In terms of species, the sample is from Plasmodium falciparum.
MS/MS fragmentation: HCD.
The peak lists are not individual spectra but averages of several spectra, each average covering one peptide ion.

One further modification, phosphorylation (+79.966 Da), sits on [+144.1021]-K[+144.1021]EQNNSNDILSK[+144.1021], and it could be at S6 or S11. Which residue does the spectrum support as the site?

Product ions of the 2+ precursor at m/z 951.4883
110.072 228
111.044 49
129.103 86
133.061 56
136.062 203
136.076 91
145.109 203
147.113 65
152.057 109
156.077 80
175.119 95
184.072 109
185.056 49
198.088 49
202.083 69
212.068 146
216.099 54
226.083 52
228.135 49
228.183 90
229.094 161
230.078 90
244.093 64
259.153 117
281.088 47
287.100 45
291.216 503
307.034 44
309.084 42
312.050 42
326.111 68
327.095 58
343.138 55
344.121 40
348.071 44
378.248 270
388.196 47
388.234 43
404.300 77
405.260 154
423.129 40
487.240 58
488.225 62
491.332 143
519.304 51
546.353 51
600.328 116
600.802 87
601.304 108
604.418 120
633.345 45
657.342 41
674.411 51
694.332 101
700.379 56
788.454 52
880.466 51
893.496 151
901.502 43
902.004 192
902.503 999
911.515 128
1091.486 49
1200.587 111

y2 at 378.248, y3 at 491.332 and y4 at 604.418 will fit S6 but will not fit S11. The modification lies on S6, hence [+144.1021]-K[+144.1021]EQNNS[+79.9663]NDILSK[+144.1021].

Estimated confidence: 99%
Peak assignments:
ion	m/z
y1 +K[+144.1021]	291.216
y2 +S	378.248
y3 +L	491.332
y4 +I	604.418
b2 +[+144.1021]-K[+144.1021]E	546.353
b3 +Q	674.411
b4 +N	788.454
b5 +N	902.503
b8-H3PO4	1200.587
b8-H3PO4++	600.802
b9-H3PO4++	657.342
intact tag	145.109
b8-H3PO4++ isotope	601.304